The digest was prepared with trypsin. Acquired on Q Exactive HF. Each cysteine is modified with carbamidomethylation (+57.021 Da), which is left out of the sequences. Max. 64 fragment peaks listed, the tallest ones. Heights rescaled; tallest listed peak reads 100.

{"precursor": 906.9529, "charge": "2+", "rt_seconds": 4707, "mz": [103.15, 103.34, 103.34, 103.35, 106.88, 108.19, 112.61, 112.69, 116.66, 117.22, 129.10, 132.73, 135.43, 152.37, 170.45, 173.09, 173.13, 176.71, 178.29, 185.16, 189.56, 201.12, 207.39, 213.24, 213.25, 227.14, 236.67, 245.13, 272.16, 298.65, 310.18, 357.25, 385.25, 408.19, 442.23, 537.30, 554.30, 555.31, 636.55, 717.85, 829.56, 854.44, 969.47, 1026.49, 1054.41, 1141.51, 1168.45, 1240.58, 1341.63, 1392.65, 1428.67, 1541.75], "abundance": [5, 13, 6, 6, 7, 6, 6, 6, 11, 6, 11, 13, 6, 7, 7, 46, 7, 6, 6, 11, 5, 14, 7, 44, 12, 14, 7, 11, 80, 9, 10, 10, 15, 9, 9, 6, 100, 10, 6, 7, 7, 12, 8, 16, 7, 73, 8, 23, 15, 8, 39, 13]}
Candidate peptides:
- TAVISTVN[+0.9840]GDSNVPFYK - 99%
Elemental formula: C81H125N19O28 | Calculated mass: 1811.8941 Da | Intensity explained: 65% | Cleavages seen: 11 of 16 | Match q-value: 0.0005 | Measured neutral mass: 1811.891 Da | Stretches of unproven order: T1-A2, S11-V13, P14-F15, Y16-K17
Ions assigned: y(1)-H2O+ 129.10, b(2)+ 173.09, IS-CO internal 173.13, IS internal 201.12, PF internal 245.13, b(3)+ 272.16, y(2)+ 310.18, a(4)+ 357.25, b(4)+ 385.25, PFY internal 408.19, y(4)+ 554.30, b(6)-H2O+ 555.31, y(7)+ 854.44, y(8)+ 969.47, y(9)+ 1026.49, y(10)+ 1141.51, y(11)+ 1240.58, y(12)+ 1341.63, y(13)+ 1428.67, y(14)+ 1541.75